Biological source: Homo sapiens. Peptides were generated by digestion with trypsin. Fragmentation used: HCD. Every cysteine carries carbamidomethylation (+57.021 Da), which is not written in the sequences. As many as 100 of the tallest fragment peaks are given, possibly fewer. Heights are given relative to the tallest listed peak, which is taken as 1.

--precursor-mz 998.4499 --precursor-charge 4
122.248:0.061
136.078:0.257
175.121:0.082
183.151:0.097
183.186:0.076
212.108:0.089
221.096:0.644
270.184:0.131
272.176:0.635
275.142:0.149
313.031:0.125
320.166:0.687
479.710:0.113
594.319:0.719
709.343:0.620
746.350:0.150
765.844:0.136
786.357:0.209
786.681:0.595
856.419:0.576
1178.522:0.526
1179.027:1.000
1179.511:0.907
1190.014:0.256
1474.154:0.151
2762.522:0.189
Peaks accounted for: 136.078 is imm. Y, 175.121 is y_1, 270.184 is GVL internal, 272.176 is y_2, 594.319 is y_5, 709.343 is y_6, 856.419 is y_7, 1178.522 is y_20++, 1179.027 is y_20++ 13C
First choice: (ac)-YGVLDTNIENMELTPLEQDDEDDDNTLFDANHPR (60%)
Measured neutral mass: 3989.770 Da